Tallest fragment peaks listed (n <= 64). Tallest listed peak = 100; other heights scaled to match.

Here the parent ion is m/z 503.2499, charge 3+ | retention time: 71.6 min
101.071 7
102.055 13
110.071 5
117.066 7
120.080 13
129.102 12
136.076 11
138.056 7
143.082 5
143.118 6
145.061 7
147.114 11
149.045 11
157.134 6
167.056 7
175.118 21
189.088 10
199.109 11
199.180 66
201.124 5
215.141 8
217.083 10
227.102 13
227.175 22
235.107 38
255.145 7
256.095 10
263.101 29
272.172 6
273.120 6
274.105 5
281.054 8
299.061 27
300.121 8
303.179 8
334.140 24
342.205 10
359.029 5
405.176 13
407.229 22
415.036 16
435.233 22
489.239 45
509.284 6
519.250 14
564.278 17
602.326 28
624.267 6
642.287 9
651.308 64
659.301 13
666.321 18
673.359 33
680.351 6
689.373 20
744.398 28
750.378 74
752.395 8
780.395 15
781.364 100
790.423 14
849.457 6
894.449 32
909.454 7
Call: GSELSNAVVSEYPR
Reliability: 0.99
Modified residues: none
Molecular formula: C64H102N18O24
Precursor error: -2.4 ppm
Cleavages seen: 9 of 13
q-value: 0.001
Ions assigned: y1 175.118, y2 272.172, y3 435.233, y4 564.278, y5 651.308, y6 750.378, y7 849.457, b2 145.061, b3 274.105, b7 659.301, y2-NH3 255.145, b3-H2O 256.095, a2 117.066, int(SNA) 273.120, Imm-E 102.055, Imm-Y 136.076
Looks chimeric with: DFAALGEAGR, charge 2, m/z 503.75; its peaks: b2 263.101, y3 303.179, b3 334.140, b4 405.176, y5 489.239, y6 602.326, y7 673.359, y8 744.398

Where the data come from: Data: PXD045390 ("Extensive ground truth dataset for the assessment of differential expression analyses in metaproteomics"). Proteins were cut into peptides with trypsin. Fragmentation: HCD; instrument: Orbitrap Exploris 480.